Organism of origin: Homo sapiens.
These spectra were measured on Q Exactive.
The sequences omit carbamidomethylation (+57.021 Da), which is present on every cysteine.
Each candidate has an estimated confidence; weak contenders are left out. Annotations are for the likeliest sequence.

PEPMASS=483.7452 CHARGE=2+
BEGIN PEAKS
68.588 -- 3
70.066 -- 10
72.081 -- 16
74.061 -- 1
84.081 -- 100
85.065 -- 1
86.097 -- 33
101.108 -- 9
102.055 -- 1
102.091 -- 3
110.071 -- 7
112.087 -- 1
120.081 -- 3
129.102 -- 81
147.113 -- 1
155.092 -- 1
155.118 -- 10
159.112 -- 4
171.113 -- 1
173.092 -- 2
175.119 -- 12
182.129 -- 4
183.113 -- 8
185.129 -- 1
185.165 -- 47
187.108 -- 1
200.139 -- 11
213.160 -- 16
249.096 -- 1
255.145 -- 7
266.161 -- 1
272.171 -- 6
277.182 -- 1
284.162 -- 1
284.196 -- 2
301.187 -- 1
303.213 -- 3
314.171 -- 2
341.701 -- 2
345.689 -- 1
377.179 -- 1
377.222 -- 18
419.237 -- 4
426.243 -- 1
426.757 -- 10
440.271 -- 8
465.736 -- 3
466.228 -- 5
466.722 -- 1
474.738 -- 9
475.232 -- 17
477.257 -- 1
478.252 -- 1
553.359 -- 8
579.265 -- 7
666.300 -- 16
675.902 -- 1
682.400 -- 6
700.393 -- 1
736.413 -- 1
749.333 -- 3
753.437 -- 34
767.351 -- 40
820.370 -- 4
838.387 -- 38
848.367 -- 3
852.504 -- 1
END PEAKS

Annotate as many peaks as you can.
  70.066 immonium P
  74.061 immonium T
  84.081 immonium K-NH3
  101.108 a1
  112.087 immonium R-NH3
  120.081 immonium F
  175.119 y1
  182.129 b2-H2O
  183.113 b2-NH3
  200.139 b2
  255.145 y2-NH3
  272.171 y2
  284.162 b3-NH3
  301.187 b3
  419.237 y3
  474.738 precursor-H2O++
  475.232 precursor-NH3++
  579.265 y4
  666.300 y5
  749.333 y6-H2O
  767.351 y6
  820.370 y7-H2O
  838.387 y7

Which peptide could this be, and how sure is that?
KATSCFPR [99%]

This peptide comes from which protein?
Nuclear mitotic apparatus protein 1 (NUMA1, Q14980), residues 2005 to 2012.

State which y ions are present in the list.
y1, y2, y3, y4, y5, y6 and y7.